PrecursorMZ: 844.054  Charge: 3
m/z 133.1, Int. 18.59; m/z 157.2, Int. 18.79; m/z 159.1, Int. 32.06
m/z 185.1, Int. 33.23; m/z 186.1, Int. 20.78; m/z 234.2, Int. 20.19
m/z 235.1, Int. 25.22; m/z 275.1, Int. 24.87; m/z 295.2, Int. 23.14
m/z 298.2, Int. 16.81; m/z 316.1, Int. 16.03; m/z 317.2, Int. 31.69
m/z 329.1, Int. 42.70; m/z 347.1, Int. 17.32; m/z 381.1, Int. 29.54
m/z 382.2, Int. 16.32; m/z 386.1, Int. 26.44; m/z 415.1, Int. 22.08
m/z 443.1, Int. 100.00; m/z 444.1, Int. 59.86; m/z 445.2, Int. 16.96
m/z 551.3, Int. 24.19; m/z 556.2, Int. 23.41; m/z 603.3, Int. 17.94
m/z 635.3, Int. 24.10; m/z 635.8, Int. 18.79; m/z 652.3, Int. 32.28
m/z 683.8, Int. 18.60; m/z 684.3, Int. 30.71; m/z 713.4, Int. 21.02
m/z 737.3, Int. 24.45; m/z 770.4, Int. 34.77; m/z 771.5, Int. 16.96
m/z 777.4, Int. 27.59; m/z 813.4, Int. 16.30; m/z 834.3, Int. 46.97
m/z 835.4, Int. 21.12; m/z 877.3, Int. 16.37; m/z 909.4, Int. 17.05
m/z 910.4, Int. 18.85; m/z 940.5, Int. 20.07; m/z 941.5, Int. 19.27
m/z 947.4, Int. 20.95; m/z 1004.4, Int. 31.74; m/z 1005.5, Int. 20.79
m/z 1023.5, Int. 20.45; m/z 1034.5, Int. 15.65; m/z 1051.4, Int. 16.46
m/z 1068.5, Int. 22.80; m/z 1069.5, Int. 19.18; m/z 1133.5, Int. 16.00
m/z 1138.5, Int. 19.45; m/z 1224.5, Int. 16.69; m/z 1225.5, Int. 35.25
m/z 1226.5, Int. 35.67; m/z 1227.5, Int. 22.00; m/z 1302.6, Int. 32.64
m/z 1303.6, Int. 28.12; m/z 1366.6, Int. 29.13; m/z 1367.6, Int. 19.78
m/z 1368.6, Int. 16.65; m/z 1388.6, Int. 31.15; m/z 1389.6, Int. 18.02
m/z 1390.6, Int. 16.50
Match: EGC(cam)GGLWEQFPHQGIGPEGIM(ox)SK
Probability correct: 90%
Mods: carbamidomethylation on C3 and oxidation on M21 | Molecular formula: C110H164N30O35S2 | Monoisotopic mass: 2529.1417 Da | Matched intensity: 37% | Bond coverage: 10 of 22 | Taxon: Trichodesmium erythraeum | Observed mass: 2529.140 Da
Fragment ions: b5-H2O = 443.1, y8 = 834.3, b3-H2O = 329.1, W immonium = 159.1, y10 = 1004.4, y13²⁺ = 684.3, y3 = 381.1, y13 = 1366.6, y7 = 777.4, b4-H2O = 386.1, y5 = 551.3, y12²⁺ = 635.3, b6-H2O = 556.2, y8 M+1 = 835.4, y9 = 947.4, y10 M+1 = 1005.5, y2 = 234.2, y13 M+1 = 1367.6, b3 = 347.1

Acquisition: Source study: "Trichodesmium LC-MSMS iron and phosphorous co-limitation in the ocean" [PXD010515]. Organism of origin: Trichodesmium erythraeum IMS101. Sample conditions: strain: IMS101. The digestion used trypsin. The peptides were measured on Orbitrap Fusion. MS2 resolution: low (0.5 m/z tolerance).